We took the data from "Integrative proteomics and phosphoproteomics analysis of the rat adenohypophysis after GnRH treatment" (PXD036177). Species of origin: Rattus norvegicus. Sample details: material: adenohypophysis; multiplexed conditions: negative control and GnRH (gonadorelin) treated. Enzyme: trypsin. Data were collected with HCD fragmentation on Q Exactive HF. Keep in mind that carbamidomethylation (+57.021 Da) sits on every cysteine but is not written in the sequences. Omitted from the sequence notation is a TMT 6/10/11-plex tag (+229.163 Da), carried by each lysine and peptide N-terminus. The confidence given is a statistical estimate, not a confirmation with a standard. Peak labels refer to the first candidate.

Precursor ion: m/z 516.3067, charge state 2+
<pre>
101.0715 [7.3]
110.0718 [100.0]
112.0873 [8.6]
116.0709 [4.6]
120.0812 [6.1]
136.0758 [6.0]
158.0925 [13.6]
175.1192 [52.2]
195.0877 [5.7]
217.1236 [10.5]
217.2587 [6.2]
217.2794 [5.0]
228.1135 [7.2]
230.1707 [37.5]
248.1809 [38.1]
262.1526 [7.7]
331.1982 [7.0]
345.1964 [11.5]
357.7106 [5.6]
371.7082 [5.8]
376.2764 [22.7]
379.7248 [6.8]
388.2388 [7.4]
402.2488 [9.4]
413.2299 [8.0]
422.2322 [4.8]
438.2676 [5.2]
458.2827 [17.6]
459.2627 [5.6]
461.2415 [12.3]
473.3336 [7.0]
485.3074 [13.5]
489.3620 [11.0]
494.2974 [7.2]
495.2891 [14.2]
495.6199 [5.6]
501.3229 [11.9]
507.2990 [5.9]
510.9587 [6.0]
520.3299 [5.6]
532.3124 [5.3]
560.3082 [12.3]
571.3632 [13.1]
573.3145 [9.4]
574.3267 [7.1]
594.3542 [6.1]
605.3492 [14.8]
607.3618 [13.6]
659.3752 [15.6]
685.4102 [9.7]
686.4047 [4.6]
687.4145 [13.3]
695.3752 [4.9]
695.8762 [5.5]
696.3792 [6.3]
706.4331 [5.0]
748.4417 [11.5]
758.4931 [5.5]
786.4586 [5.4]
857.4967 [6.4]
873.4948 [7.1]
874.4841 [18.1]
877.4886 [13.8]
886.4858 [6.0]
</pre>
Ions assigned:
- y1 +R, 175.1192
- y4 +NTA, 461.2415
- y5 +I, 574.3267
- y6 +I, 687.4145
- b1 +D, 345.1964
- b2 +I, 458.2827
- b3 +I, 571.3632
- b4 +N, 685.4102
- b5 +T, 786.4586
- b6 +A, 857.4967
- y1-NH3, 158.0925
- parent-H2O++, 507.2990
- imm R-NH3, 112.0873
- intact tag, 230.1707
Top hit: DIINTAR
Confidence: 95%
PTMs: only the fixed ones
Cleavages seen: 6 of 6
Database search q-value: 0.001
From protein: Selenocysteine lyase (Scly, Q68FT9)
Protein's organism: Rattus norvegicus
Precursor neutral mass: 1030.599 Da